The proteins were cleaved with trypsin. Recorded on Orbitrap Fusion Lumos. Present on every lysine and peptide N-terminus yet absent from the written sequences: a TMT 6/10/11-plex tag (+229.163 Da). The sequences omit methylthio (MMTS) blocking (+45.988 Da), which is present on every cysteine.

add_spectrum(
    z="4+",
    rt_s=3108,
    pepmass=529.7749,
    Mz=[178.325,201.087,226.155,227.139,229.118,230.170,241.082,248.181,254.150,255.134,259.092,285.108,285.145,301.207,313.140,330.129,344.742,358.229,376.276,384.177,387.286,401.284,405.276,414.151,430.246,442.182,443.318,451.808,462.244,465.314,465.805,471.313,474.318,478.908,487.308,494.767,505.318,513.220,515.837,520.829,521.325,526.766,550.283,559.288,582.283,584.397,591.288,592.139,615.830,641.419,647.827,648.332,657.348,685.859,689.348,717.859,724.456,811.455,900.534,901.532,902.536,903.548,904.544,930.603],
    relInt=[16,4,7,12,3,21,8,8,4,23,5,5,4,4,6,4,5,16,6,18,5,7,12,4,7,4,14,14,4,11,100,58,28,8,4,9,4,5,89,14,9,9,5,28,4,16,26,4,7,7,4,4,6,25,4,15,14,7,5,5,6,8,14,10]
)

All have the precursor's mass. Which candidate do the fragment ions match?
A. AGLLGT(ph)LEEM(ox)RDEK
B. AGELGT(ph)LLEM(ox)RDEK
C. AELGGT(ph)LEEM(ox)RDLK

The answer is A, AGLLGT(ph)LEEM(ox)RDEK.

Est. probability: 99%
Annotation: 230.17 is intact tag | 301.21 is b(1) | 358.23 is b(2) | 376.28 is y(1) | 430.25 is y(5)-CH4SO^2+ | 443.32 is a(3) | 462.24 is y(5)^2+ | 471.31 is b(3) | 487.31 is y(2)-H2O | 494.77 is y(6)-CH4SO^2+ | 505.32 is y(2) | 526.77 is y(6)^2+ | 559.29 is y(7)-CH4SO^2+ | 582.28 is y(7)-H2O^2+ | 584.40 is b(4) | 591.29 is y(7)^2+ | 615.83 is y(8)-CH4SO^2+ | 641.42 is b(5) | 647.83 is y(8)^2+ | 648.33 is y(8)^2+ isotope | 689.35 is y(9)-H3PO4^2+ | 717.86 is y(10)-H3PO4^2+ | 724.46 is b(6)-H3PO4